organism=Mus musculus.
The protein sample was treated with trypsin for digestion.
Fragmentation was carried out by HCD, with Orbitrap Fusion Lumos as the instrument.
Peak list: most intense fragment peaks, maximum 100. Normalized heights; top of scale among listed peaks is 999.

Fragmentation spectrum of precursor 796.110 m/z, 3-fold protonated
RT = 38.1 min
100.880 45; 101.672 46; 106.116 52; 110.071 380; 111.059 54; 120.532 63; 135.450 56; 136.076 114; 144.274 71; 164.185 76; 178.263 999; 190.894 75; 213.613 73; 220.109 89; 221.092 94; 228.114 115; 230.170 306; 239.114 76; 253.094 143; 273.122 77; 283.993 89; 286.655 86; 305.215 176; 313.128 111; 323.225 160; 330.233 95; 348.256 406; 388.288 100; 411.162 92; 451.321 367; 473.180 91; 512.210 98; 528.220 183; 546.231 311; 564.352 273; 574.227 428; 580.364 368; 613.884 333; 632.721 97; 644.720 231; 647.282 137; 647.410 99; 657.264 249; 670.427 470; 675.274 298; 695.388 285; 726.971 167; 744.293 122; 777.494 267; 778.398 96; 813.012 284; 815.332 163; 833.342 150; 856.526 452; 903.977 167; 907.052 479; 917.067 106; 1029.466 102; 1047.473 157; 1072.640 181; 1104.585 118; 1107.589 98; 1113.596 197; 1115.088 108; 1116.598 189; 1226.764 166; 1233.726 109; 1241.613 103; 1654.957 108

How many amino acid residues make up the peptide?
A total of 16 residues.

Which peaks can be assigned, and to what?
451.321 is y1 +K[+304.2071] | 580.364 is y2 +E | 695.388 is y3 +D | 564.352 is y4^2+ +K[+304.2071] | 1226.764 is y5 +V | 613.884 is y5^2+ | 670.427 is y6^2+ +I | 726.971 is y7^2+ +L | 777.494 is y8^2+ +T | 813.012 is y9^2+ +A | 856.526 is y10^2+ +S | 907.052 is y11^2+ +T | 221.092 is b2 +YG | 574.227 is b5 +TDH | 675.274 is b6 +T | 833.342 is b8 +SA | 1047.473 is b10 +TL | 903.977 is b14^2+ | 657.264 is b6-H2O | 744.293 is b7-H2O | 815.332 is b8-H2O | 1029.466 is b10-H2O | 1241.613 is b12-H2O | 546.231 is a5 | 647.282 is a6 | 239.114 is internal HT | 253.094 is internal DH | 411.162 is internal GTDH | 647.410 is internal VK[+304.2071]D | 110.071 is H immonium | 136.076 is Y immonium | 305.215 is whole tag

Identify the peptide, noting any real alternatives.
YGTDHTSATLIVK[+304.2071]DEK[+304.2071]
Probability: 99%